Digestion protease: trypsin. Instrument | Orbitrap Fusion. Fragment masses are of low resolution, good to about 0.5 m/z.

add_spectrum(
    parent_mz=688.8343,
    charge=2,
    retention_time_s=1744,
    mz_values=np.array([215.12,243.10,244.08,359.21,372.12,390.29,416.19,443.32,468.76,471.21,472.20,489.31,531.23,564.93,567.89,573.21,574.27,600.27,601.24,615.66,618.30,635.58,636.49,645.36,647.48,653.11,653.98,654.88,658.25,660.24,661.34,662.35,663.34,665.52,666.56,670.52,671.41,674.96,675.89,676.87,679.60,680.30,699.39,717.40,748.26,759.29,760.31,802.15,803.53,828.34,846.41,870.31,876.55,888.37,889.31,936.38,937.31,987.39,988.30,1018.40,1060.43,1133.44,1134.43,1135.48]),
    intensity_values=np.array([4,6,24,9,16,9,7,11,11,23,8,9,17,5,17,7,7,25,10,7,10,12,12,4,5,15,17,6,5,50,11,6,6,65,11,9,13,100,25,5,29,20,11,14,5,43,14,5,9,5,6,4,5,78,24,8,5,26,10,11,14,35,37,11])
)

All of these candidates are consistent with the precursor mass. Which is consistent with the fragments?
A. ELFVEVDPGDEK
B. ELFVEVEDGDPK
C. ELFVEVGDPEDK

B fits best. Ion types: b and y; matched: 11 for A, 18 for B and 12 for C.

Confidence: 99%
Identified fragments:
* 215.12 = a2+
* 243.10 = b2+
* 244.08 = y2+
* 359.21 = y3+
* 372.12 = b3-H2O+
* 390.29 = b3+
* 416.19 = y4+
* 471.21 = b4-H2O+
* 472.20 = b4-H2O+ 13C
* 489.31 = b4+
* 531.23 = y5+
* 567.89 = y10++
* 600.27 = b5-H2O+
* 601.24 = b5-H2O+ 13C
* 618.30 = b5+
* 660.24 = y6+
* 661.34 = y6+ 13C
* 679.60 = p-H2O++
* 699.39 = b6-H2O+
* 717.40 = b6+
* 759.29 = y7+
* 760.31 = y7+ 13C
* 828.34 = b7-H2O+
* 846.41 = b7+
* 870.31 = y8-H2O+
* 888.37 = y8+
* 889.31 = y8+ 13C
* 987.39 = y9+
* 988.30 = y9+ 13C
* 1018.40 = b9+
* 1133.44 = b10+
* 1134.43 = y10+
* 1135.48 = y10+ 13C